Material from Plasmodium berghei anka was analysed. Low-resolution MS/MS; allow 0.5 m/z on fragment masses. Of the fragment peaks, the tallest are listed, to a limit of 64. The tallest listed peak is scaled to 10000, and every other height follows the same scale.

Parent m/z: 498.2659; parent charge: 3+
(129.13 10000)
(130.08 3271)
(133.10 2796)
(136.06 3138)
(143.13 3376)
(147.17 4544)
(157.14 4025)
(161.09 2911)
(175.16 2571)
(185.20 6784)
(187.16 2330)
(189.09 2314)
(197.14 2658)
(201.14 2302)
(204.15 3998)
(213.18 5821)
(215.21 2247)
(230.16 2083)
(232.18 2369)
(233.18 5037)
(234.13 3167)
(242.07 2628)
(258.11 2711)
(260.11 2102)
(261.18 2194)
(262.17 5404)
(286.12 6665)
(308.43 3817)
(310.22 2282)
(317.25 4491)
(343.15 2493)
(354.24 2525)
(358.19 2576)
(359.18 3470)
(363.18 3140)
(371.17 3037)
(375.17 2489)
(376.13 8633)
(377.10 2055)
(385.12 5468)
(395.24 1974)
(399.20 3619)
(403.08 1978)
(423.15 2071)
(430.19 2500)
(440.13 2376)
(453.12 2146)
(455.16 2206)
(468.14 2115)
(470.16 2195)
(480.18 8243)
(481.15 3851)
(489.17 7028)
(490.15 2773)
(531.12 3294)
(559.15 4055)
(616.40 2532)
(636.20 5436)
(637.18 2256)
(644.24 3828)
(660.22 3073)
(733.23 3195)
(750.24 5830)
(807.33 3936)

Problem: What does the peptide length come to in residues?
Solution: The peptide has 12 residues.

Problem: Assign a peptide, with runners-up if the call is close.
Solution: IKEIC[+57.0215]VNFINDK 99%

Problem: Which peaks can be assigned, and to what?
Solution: y3 376.13, y4 489.17, y6 750.24, y5 636.20, y2 262.17, y1 147.17, b9²⁺ 559.15, b5 644.24, b3 371.17, y4 13C 490.15, b2 242.07, b10²⁺ 616.40, a3 343.15, y5 13C 637.18, y3 13C 377.10

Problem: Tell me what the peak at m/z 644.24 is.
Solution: m/z 644.24 represents b5, namely the first 5 residues (IKEIC), charge 1+.

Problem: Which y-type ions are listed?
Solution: y1, y2, y3, y4, y5 and y6.

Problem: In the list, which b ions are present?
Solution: b2, b3, b5, b9 and b10.